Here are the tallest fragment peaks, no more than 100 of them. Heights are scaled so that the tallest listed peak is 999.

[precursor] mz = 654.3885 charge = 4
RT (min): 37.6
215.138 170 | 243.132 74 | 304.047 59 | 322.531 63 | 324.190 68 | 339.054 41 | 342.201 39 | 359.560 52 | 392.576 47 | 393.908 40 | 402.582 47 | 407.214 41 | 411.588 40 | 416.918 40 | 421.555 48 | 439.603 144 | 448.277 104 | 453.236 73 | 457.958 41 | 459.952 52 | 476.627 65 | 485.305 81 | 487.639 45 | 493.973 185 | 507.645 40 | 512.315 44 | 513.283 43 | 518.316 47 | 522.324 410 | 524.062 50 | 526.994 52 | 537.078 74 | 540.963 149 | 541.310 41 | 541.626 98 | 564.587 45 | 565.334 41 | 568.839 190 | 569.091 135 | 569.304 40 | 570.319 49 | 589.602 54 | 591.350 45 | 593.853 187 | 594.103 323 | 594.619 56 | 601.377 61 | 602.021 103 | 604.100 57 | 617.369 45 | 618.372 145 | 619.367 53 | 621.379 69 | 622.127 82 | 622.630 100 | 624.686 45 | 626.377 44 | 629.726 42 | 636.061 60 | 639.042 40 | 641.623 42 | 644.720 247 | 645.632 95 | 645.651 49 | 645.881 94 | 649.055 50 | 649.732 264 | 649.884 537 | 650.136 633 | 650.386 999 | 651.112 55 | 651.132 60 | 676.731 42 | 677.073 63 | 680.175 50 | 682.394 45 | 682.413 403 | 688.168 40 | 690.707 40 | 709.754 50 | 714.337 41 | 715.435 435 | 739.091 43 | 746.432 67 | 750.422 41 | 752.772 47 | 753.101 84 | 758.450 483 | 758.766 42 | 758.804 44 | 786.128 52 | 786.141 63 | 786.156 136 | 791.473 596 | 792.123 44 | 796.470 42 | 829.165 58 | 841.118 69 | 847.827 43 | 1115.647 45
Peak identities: y10(2+) 518.316, y11(2+) 568.839, y12(2+) 618.372, y13(2+) 682.394, y14(2+) 746.432, y17(3+) 602.021, y18(3+) 644.720, y19(3+) 682.413, y20(3+) 715.435, y21(3+) 758.450, y21(4+) 569.091, y22(3+) 791.473, y22(4+) 593.853, y23(3+) 829.165, y23(4+) 622.127, b2 243.132, b3 342.201, b5 570.319, b11(2+) 626.377, b3-H2O 324.190, b4-H2O 453.236, b11-H2O(2+) 617.369, a2 215.138, precursor-H2O(4+) 649.884, precursor-NH3(4+) 650.136, y22(4+) 13C 594.103, precursor-NH3(4+) 13C 650.386
Best hit: ELVEVLKRGVQQVTGHGGLRGLLR
Confidence: very high, 99%
Not ruled out: n/a
PTMs: none
Calculated monoisotopic mass: 2613.5191 Da
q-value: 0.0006
Source protein: NADH dehydrogenase [ubiquinone] 1 alpha subcomplex subunit 12 (Ndufa12, Q7TMF3)
Precursor neutral mass: 2613.525 Da

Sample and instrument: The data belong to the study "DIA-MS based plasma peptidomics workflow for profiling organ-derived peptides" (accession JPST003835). Species: Mus musculus. Sample details: material: kidney; extract: endogenous peptide extract. Keep in mind that nobody digested this sample with a protease before measuring it. The mass spectrometer used for acquisition was timsTOF HT.